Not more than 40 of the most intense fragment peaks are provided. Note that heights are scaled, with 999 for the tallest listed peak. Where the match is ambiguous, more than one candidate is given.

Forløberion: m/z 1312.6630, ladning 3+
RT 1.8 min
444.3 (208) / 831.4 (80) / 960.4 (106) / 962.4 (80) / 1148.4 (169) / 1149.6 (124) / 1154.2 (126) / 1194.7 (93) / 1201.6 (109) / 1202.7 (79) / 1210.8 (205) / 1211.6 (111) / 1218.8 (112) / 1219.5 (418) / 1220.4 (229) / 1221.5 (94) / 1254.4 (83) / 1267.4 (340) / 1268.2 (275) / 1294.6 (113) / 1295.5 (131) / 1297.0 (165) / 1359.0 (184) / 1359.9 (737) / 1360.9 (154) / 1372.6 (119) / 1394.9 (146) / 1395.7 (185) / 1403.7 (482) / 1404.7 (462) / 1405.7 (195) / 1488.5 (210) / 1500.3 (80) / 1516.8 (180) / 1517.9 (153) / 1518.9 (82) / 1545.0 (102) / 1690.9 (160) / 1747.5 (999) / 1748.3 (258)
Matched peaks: 444.3 y_4; 962.4 b_9; 1148.4 b_11; 1154.2 y_22++ or b_23++; 1194.7 y_34+++; 1201.6 b_24-H2O++ or b_12-H2O; 1210.8 b_24++; 1218.8 y_23++; 1219.5 b_12; 1220.4 b_12 13C; 1254.4 y_24++; 1267.4 b_25++; 1359.0 y_26++; 1372.6 b_27++; 1394.9 y_27++; 1403.7 y_13; 1404.7 y_13 13C; 1516.8 y_14; 1517.9 y_14 13C
Candidates:
1) [Gln->pyro-Glu]-QVSGDESYLDAAPLAELHAPAGMILPITTGDYVIPVTK (strong, 90%)
Modified residues: cyclisation to pyroglutamate on the N-terminus
Elemental formula: C178H279N41O57S
Error: -6.2 ppm
Bond coverage: 10 of 37
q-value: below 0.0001
Precursor neutral mass: 3934.967 Da
Residues whose order the peaks leave open: Q1-G4, D5-L9, D10-A11, P13-L14, E16-I24, P26-I27, T28-I34, P35-K38

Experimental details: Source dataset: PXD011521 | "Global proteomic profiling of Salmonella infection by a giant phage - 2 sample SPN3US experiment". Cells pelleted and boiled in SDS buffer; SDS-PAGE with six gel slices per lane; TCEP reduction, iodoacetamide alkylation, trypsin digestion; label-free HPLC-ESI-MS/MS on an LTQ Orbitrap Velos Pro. Protease: trypsin. Spectra from LTQ Orbitrap Velos. MS2 resolution: low (0.5 m/z tolerance).